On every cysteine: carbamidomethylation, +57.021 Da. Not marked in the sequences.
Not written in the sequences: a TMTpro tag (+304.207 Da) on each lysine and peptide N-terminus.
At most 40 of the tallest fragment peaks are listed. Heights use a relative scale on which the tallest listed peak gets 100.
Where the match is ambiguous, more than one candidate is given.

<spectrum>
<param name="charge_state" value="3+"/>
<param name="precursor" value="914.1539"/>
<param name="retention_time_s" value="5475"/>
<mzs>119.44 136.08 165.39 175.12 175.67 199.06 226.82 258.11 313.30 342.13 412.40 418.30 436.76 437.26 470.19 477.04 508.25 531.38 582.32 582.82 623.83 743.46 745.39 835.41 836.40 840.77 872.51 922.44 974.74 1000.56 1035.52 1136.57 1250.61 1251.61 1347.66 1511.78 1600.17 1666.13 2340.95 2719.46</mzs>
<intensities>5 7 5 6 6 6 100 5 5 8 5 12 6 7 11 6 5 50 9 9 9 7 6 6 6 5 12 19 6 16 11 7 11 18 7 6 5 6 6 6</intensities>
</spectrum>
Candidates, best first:
* LLPDEQYTLLNTLSQQAFGER	99%
Mods: only the fixed ones
Chemical formula: C116[13C]7H195N29[15N]2O39
Monoisotopic mass: 2739.4404 Da
Matched intensity: 42%
Bonds covered: 12 of 20
Precursor neutral mass: 2739.440 Da
Residues whose order the peaks leave open: P3-D4, Y7-L10, Q15-A17, F18-E20
Peaks accounted for: immonium Y 136.08, y1 175.12, internal-PDE 342.13, b1 418.30, internal-PDEQ 470.19, y4 508.25, b2 531.38, b4 743.46, y7 835.41, b5 872.51, y8 922.44, b6 1000.56, y9 1035.52, y10 1136.57, y11 1250.61

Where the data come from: Proteolysis was carried out with trypsin. Instrument = Orbitrap Fusion Lumos.